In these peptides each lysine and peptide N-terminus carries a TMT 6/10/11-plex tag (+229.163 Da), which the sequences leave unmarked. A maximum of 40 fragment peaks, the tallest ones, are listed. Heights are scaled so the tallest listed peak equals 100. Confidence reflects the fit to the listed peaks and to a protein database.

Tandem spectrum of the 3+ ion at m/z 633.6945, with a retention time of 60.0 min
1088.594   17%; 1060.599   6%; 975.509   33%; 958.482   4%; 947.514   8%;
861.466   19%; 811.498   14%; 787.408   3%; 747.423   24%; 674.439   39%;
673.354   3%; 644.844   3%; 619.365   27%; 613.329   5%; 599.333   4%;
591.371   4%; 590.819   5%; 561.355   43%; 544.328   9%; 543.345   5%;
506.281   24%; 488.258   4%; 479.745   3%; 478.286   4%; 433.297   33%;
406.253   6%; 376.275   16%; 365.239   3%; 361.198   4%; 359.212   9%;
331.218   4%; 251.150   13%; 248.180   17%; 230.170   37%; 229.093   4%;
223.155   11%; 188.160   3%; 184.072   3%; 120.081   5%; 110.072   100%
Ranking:
1. EFLQNNLHLQGK	0.99
Modified residues: only the fixed ones
Calculated monoisotopic mass: 1898.0780 Da
Error: -8.6 ppm
Taxon: Equus caballus
Observed mass: 1898.062 Da
Interpreted peaks: 110.072 [H immonium]; 120.081 [F immonium]; 223.155 [internal LH-CO]; 229.093 [internal NN]; 230.170 [intact tag]; 251.150 [internal LH]; 331.218 [a(1)+]; 359.212 [b(1)+]; 376.275 [y(1)+]; 406.253 [y(5)++]; 433.297 [y(2)+]; 478.286 [a(2)+]; 506.281 [b(2)+]; 543.345 [y(3)-H2O+]; 544.328 [y(3)-NH3+]; 561.355 [y(3)+]; 591.371 [a(3)+]; 613.329 [b(8)++]; 619.365 [b(3)+]; 674.439 [y(4)+]; 747.423 [b(4)+]; 811.498 [y(5)+]; 861.466 [b(5)+]; 947.514 [a(6)+]; 958.482 [b(6)-NH3+]; 975.509 [b(6)+]; 1060.599 [a(7)+]; 1088.594 [b(7)+]

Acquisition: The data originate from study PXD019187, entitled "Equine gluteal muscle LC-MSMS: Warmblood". The sample originates from Equus caballus. Conditions of this sample: strain: Warmblood; material: gluteus medius muscle; mixed groups: myofibrillar myopathy and control horses in one TMT10 set; extract: RIPA buffer protein extract, tryptic peptides. Cleaved with trypsin. MS used: Q Exactive HF.